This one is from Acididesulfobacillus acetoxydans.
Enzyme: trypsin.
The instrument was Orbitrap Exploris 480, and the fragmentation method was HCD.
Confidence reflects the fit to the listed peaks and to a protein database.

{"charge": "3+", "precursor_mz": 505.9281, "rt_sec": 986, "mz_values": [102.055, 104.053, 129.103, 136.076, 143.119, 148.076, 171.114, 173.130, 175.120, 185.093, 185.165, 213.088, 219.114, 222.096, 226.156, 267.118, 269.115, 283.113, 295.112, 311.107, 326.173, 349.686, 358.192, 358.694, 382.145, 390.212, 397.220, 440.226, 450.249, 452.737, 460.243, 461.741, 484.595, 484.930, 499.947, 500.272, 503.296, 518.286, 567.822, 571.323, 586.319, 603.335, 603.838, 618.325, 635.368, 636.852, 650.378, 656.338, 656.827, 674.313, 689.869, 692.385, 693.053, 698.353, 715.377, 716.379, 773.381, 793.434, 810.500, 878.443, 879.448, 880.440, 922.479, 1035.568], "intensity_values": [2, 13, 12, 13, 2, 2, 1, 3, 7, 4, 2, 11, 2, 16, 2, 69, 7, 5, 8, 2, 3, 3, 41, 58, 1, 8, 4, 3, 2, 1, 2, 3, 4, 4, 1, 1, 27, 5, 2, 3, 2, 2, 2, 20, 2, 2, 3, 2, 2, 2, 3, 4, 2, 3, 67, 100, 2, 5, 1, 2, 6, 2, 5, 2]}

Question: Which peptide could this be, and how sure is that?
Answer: M[Oxidation]YAVIETGGKQFR (prob. 0.99)

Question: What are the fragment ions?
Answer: 102.055: E immonium | 104.053: M immonium | 136.076: Y immonium | 175.120: y1 | 283.113: a2 | 311.107: b2 | 382.145: b3 | 397.220: y7(2+) | 450.249: y3 | 452.737: y8-H2O(2+) | 461.741: y8(2+) | 484.595: p-CH4SO(3+) | 484.930: p-CH4SO(3+)+i | 518.286: y9(2+) | 567.822: y10(2+) | 603.335: y11(2+) | 603.838: y11(2+)+i | 635.368: y5 | 692.385: y6 | 793.434: y7 | 922.479: y8 | 1035.568: y9
Probable second peptide in the scan: MYPDLSQR, 2+, precursor 505.24. Ions: 295.112: b2 | 390.212: y3 | 503.296: y4 | 618.325: y5 | 715.377: y6 | 878.443: y7